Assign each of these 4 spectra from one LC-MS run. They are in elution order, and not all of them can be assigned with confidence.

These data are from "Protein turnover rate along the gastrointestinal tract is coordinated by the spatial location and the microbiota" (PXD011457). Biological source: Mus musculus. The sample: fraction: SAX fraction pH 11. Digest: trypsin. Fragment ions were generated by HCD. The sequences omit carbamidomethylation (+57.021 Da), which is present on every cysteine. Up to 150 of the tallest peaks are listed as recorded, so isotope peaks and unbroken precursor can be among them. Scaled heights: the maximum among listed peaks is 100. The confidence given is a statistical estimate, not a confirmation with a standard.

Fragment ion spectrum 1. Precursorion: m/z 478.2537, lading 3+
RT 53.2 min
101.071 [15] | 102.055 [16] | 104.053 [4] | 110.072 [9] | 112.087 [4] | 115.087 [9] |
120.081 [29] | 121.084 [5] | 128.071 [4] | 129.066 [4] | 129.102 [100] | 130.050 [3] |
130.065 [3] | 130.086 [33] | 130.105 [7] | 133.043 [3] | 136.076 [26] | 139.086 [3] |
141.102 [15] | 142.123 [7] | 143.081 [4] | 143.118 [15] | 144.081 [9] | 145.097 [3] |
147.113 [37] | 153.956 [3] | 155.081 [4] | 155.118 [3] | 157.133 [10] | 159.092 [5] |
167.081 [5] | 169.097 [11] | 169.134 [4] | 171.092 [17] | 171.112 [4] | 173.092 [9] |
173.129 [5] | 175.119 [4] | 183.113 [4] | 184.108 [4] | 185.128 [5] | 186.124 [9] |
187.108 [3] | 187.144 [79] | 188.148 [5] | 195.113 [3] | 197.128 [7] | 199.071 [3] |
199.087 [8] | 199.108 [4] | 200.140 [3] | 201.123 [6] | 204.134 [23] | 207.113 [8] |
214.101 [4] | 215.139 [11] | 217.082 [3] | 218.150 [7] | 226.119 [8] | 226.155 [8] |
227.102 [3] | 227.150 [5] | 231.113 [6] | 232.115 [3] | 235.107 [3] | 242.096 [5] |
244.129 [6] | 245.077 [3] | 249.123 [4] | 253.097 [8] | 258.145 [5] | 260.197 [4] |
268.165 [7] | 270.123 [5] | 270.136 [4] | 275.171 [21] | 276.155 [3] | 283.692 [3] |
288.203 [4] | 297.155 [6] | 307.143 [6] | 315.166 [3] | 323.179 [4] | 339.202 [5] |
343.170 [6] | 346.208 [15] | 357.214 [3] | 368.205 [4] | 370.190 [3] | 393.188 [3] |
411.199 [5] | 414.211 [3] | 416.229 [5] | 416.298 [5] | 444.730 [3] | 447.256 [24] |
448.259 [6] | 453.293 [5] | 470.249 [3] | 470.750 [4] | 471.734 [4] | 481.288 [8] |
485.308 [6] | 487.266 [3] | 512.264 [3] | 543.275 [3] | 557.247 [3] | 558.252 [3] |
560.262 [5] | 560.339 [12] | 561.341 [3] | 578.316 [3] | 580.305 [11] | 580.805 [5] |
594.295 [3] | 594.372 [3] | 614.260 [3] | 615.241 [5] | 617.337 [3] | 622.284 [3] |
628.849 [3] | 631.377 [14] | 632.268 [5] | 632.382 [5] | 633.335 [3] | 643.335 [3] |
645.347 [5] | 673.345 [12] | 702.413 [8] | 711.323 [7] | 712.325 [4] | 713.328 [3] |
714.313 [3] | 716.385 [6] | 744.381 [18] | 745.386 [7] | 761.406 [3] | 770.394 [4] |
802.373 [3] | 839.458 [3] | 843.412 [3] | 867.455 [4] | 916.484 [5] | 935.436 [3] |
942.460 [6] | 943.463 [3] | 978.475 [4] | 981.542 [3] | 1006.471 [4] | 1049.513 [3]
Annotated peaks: 147.11 is y1 +K | 204.13 is y2 +G | 275.17 is y3 +A | 346.21 is y4 +A | 447.26 is y5 +T | 560.34 is y6 +L | 631.38 is y7 +A | 702.41 is y8 +A | 632.27 is b5 | 802.37 is b7 +VA | 129.10 is y1-H2O | 130.09 is y1-NH3 | 186.12 is y2-H2O | 187.11 is y2-NH3 | 258.15 is y3-NH3 | 578.32 is y12-H2O²⁺ | 242.10 is b2-H2O | 370.19 is b3-H2O | 614.26 is b5-H2O | 615.24 is b5-NH3 | 714.31 is b6-NH3 | 101.07 is a1 | 226.12 is internal-TAA-H2O | 244.13 is internal-TAA | 357.21 is internal-AALT | 102.06 is E immonium | 104.05 is M immonium | 448.26 is y5 M+1 | 561.34 is y6 M+1 | 632.38 is y7 M+1
Top hit: QMKN(+0.98)EVAALTAAGK
Conf.: 80%
Neutral mass: 1431.739 Da

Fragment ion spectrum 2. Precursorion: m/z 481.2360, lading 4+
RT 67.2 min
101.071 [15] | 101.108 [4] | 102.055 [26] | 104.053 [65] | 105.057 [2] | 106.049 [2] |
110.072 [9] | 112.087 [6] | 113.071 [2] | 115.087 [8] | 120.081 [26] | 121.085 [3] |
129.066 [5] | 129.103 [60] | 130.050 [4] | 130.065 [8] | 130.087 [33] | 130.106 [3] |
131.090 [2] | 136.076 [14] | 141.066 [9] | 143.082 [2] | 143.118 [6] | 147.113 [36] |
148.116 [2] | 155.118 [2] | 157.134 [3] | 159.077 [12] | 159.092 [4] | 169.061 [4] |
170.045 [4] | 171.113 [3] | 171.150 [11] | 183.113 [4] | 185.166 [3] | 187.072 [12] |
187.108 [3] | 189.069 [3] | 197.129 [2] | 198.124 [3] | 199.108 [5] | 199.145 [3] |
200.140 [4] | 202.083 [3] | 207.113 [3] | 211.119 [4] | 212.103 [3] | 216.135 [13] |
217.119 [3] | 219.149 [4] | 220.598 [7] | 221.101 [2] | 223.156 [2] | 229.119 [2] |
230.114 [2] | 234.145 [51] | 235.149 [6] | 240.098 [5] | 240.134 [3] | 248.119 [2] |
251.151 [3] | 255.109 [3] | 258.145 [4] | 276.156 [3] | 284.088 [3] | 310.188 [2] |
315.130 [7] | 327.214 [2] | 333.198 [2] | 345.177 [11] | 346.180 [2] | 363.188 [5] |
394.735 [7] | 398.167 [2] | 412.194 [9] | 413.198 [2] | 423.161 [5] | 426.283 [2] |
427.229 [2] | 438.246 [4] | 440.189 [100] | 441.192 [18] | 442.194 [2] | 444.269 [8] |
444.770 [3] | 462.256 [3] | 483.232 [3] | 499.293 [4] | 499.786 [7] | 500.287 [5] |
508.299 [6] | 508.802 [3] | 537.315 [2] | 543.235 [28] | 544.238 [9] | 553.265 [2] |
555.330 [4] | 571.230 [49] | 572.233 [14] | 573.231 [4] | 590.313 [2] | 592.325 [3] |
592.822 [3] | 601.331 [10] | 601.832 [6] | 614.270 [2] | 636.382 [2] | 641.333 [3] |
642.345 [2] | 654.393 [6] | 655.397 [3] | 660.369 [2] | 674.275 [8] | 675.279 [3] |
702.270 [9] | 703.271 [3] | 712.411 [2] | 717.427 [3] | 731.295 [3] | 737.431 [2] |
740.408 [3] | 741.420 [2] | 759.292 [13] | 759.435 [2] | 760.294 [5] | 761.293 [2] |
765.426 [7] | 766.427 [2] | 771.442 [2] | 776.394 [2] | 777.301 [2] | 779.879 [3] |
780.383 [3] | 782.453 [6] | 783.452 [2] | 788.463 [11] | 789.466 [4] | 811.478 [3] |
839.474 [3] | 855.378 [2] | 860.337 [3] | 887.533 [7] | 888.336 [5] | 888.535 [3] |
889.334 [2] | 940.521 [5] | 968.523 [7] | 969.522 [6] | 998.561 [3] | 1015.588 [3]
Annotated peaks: 147.11 is y1 +K | 234.15 is y2 +S | 363.19 is y3 +E | 462.26 is y4 +V | 717.43 is y6 +RV | 788.46 is y7 +A | 394.74 is y7²⁺ | 887.53 is y8 +V | 444.27 is y8²⁺ | 1015.59 is y9 +Q | 508.30 is y9²⁺ | 601.33 is y11²⁺ +GE | 187.07 is b2 +EG | 777.30 is b7 | 779.88 is b14²⁺ | 129.10 is y1-H2O | 130.09 is y1-NH3 | 216.14 is y2-H2O | 217.12 is y2-NH3 | 345.18 is y3-H2O | 771.44 is y7-NH3 | 998.56 is y9-NH3 | 499.29 is y9-H2O²⁺ | 499.79 is y9-NH3²⁺ | 592.33 is y11-H2O²⁺ | 169.06 is b2-H2O | 284.09 is b3-H2O | 440.19 is b4-H2O | 220.60 is b4-H2O²⁺ | 571.23 is b5-H2O | 702.27 is b6-H2O | 759.29 is b7-H2O | 888.34 is b8-H2O | 102.06 is a1 | 159.08 is a2 | 143.12 is internal-VA-CO | 171.11 is internal-VA | 171.15 is internal-VV-CO | 189.07 is internal-MG | 199.15 is internal-VV | 229.12 is internal-VE | 315.13 is internal-GEQ | 327.21 is internal-VAR | 426.28 is internal-VARV | 101.07 is Q immonium | 101.11 is K immonium | 104.05 is M immonium | 112.09 is R-NH3 immonium | 105.06 is M immonium M+1 | 131.09 is y1-NH3 M+1 | 148.12 is y1 M+1 | 221.10 is b4-H2O²⁺ M+1 | 235.15 is y2 M+1 | 346.18 is y3-H2O M+1 | 441.19 is b4-H2O M+1 | 442.19 is b4-H2O M+2 | 444.77 is y8²⁺ M+1 | 500.29 is y9-NH3²⁺ M+1 | 508.80 is y9²⁺ M+1 | 572.23 is b5-H2O M+1 | 573.23 is b5-H2O M+2 | 592.82 is y11-H2O²⁺ M+1 | 601.83 is y11²⁺ M+1 | 703.27 is b6-H2O M+1 | 760.29 is b7-H2O M+1 | 761.29 is b7-H2O M+2 | 780.38 is b14²⁺ M+1 | 789.47 is y7 M+1 | 888.54 is y8 M+1 | 889.33 is b8-H2O M+1
Top hit: EGDRMMGEQVARVVESK picked at isotope +1
Conf.: 99%
Chemical formula: C77H133N25O28S2
Calculated monoisotopic mass: 1919.9193 Da
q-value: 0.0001
Taxon: Mus musculus
Neutral mass: 1920.915 Da (M+1 peak)
Residues whose order the peaks leave open: E1-G2, D3-M6, R12-V13

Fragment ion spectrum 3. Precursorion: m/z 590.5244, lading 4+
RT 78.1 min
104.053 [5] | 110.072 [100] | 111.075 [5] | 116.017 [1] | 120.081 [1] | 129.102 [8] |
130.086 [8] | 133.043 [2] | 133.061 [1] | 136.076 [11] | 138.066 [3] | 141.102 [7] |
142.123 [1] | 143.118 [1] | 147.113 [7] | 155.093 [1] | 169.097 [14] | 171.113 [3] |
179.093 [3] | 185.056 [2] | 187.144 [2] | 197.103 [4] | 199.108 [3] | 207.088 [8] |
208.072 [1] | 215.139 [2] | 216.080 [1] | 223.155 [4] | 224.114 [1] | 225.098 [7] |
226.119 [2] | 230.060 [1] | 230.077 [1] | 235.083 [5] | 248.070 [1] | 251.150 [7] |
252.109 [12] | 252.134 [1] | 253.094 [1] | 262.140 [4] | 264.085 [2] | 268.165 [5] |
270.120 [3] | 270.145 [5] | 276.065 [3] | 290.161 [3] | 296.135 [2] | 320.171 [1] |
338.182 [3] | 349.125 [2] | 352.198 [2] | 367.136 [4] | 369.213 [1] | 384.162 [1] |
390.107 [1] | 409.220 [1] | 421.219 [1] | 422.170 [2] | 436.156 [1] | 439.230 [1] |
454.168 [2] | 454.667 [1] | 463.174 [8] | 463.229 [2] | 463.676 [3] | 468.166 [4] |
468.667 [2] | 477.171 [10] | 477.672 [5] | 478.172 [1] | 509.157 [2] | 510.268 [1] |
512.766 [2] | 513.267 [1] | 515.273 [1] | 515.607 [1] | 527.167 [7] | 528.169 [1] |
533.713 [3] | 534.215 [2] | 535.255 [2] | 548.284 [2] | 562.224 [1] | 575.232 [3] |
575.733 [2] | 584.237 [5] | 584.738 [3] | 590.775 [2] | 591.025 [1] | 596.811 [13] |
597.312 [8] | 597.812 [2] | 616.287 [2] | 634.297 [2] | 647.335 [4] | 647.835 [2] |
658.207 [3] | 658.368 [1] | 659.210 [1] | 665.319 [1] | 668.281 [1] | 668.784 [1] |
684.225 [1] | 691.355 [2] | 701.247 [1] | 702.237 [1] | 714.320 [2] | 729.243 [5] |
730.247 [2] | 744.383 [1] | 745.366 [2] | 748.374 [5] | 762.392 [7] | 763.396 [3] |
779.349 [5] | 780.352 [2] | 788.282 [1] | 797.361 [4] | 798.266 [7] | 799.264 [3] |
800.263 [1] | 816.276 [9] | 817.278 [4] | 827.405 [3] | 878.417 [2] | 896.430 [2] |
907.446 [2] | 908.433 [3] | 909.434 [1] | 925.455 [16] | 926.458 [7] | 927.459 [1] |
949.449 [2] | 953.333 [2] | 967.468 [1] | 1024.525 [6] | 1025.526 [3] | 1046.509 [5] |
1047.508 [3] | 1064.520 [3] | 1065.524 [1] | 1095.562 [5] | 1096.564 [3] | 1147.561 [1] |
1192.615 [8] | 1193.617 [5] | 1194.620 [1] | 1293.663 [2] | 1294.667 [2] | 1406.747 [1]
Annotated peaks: 147.11 is y1 +K | 262.14 is y2 +D | 422.17 is y3 +C | 535.26 is y4 +L | 691.36 is y5 +R | 762.39 is y6 +A | 925.46 is y7 +Y | 463.23 is y7²⁺ | 1024.53 is y8 +V | 512.77 is y8²⁺ | 1095.56 is y9 +A | 548.28 is y9²⁺ | 1192.62 is y10 +P | 596.81 is y10²⁺ | 1293.66 is y11 +T | 647.34 is y11²⁺ | 1406.75 is y12 +L | 515.27 is y13³⁺ +H | 252.11 is b2 +HN | 367.14 is b3 +N(+0.98) | 527.17 is b4 +C | 264.09 is b4²⁺ | 658.21 is b5 +M | 729.24 is b6 +A | 816.28 is b7 +S | 953.33 is b8 +H | 477.17 is b8²⁺ | 533.71 is b9²⁺ +L | 584.24 is b10²⁺ +T | 668.28 is b12²⁺ +PA | 129.10 is y1-H2O | 130.09 is y1-NH3 | 744.38 is y6-H2O | 745.37 is y6-NH3 | 907.45 is y7-H2O | 908.43 is y7-NH3 | 235.08 is b2-NH3 | 349.13 is b3-H2O | 509.16 is b4-H2O | 798.27 is b7-H2O | 468.17 is b8-H2O²⁺ | 575.23 is b10-H2O²⁺ | 224.11 is a2 | 701.25 is a6 | 788.28 is a7 | 141.10 is internal-PA-CO | 143.12 is internal-AV-CO | 169.10 is internal-PA | 171.11 is internal-AV | 187.14 is internal-LT-CO | 197.10 is internal-SH-CO | 199.11 is internal-TP | 207.09 is internal-SH-H2O | 215.14 is internal-LT | 223.16 is internal-HL-CO | 225.10 is internal-SH | 230.08 is internal-NN(+0.98) | 248.07 is internal-N(+0.98)C-CO | 251.15 is internal-HL | 252.13 is internal-TPA-H2O | 268.17 is internal-PAV | 270.15 is internal-TPA | 276.07 is internal-N(+0.98)C | 296.14 is internal-ASH | 320.17 is internal-SHL-H2O | 338.18 is internal-SHL | 352.20 is internal-HLT | 369.21 is internal-TPAV | 390.11 is internal-NN(+0.98)C | 409.22 is internal-ASHL | 439.23 is internal-SHLT | 658.37 is internal-PAVYAR | 104.05 is M immonium | 110.07 is H immonium | 133.04 is C(cam) immonium | 136.08 is Y immonium | 111.08 is H immonium M+1 | 468.67 is b8-H2O²⁺ M+1 | 477.67 is b8²⁺ M+1 | 478.17 is b8²⁺ M+2 | 513.27 is y8²⁺ M+1 | 515.61 is y13³⁺ M+1 | 528.17 is b4 M+1 | 534.22 is b9²⁺ M+1 | 575.73 is b10-H2O²⁺ M+1 | 584.74 is b10²⁺ M+1 | 597.31 is y10²⁺ M+1 | 597.81 is y10²⁺ M+2 | 647.84 is y11²⁺ M+1 | 659.21 is b5 M+1 | 668.78 is b12²⁺ M+1 | 730.25 is b6 M+1 | 763.40 is y6 M+1 | 799.26 is b7-H2O M+1 | 800.26 is b7-H2O M+2 | 817.28 is b7 M+1 | 909.43 is y7-NH3 M+1 | 926.46 is y7 M+1 | 927.46 is y7 M+2 | 1025.53 is y8 M+1 | 1096.56 is y9 M+1 | 1193.62 is y10 M+1 | 1194.62 is y10 M+2 | 1294.67 is y11 M+1
Top hit: HNN(+0.98)CMASHLTPAVYARLCDK
Conf.: 95%
Chemical formula: C98H155N31O31S3
Calculated monoisotopic mass: 2358.0667 Da
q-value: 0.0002
Taxon: Mus musculus
Neutral mass: 2358.068 Da
Residues whose order the peaks leave open: H1-N2

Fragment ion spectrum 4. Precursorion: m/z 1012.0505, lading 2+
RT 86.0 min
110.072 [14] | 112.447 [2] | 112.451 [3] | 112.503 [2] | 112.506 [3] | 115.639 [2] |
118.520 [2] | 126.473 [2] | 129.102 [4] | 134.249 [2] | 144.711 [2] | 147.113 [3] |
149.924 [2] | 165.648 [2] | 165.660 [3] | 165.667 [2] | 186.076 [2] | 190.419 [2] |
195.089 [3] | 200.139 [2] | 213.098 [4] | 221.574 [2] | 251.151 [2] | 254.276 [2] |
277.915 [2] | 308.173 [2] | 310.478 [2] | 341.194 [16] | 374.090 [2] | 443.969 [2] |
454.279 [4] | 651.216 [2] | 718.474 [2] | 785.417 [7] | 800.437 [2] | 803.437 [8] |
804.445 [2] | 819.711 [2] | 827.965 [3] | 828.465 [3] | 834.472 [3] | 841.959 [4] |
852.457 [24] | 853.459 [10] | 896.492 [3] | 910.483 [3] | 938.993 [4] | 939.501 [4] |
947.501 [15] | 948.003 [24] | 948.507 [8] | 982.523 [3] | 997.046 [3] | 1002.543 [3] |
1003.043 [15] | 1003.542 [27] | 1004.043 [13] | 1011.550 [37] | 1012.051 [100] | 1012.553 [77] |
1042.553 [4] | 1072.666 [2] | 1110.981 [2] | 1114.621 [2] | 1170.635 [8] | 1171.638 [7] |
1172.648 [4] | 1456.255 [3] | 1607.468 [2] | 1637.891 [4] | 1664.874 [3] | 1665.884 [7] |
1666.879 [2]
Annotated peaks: 147.11 is y1 +K | 341.19 is y3 +HG | 454.28 is y4 +L | 1170.64 is y10 | 834.47 is y14²⁺ | 852.46 is b8 | 129.10 is y1-H2O | 1664.87 is b15-NH3 | 1002.54 is p-H2O²⁺ | 1003.04 is p-NH3²⁺ | 1011.55 is p²⁺ | 308.17 is internal-LHG | 110.07 is H immonium | 853.46 is b8 M+1 | 1003.54 is p-NH3²⁺ M+1 | 1004.04 is p-NH3²⁺ M+2 | 1012.05 is p²⁺ M+1 | 1012.55 is p²⁺ M+2 | 1171.64 is y10 M+1 | 1172.65 is y10 M+2 | 1665.88 is b15-NH3 M+1 | 1666.88 is b15-NH3 M+2
Top hit: GAPERILDRCSSILLHGK picked at isotope +1
Conf.: 90%
Chemical formula: C86H148N28O26S
Calculated monoisotopic mass: 2021.0840 Da
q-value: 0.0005
Taxon: Mus musculus
Neutral mass: 2022.086 Da (M+1 peak)
Residues whose order the peaks leave open: G1-E4, R5-D8, R9-L14, H16-G17